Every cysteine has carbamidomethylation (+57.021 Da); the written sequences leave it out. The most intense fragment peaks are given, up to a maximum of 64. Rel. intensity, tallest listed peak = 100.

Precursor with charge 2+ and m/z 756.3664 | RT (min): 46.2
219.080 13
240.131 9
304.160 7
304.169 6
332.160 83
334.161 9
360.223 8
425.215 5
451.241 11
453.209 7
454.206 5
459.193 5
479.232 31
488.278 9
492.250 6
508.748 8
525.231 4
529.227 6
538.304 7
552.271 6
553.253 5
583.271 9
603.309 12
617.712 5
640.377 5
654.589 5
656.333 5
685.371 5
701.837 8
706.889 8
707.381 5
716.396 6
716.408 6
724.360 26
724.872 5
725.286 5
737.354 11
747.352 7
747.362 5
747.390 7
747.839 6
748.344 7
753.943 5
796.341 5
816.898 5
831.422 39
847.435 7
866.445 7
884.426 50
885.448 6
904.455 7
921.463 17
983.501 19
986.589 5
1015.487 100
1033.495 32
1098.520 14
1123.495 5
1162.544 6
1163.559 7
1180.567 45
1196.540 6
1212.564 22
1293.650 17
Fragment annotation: 219.08 = b2; 304.17 = a3; 332.16 = b3; 360.22 = y3; 451.24 = a4; 479.23 = b4; 488.28 = y4; 603.31 = y5; 716.40 = y6; 724.36 = precursor-CH4SO 2+; 747.36 = precursor-H2O 2+; 747.84 = precursor-NH3 2+; 748.34 = precursor-NH3 2+ isotope; 796.34 = b6; 831.42 = y7; 1015.49 = y8-H2O; 1033.50 = y8; 1162.54 = y9-H2O; 1180.57 = y9; 1293.65 = y10
Peptide: M(ox)ALFW(ox)DLDQVNK
Reliability: 90%
Modified residues: oxidation on M1 and oxidation on W5; Theoretical neutral mass: 1510.7126 Da; Error: +3.7 ppm; Protein: Glutamate dehydrogenase (NEF87_004432, A0ABY6HZ48); Protein's organism: Candidatus Lokiarchaeum; Measured neutral mass: 1510.718 Da

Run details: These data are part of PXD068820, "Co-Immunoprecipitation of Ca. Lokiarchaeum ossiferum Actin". The sample is from Candidatus Lokiarchaeum ossiferum. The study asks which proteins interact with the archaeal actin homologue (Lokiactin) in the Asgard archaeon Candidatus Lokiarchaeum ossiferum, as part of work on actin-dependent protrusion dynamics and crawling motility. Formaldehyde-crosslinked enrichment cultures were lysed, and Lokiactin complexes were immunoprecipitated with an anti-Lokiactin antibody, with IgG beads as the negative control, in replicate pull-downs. Enzyme used for proteolysis: trypsin. Instrument of acquisition: timsTOF HT.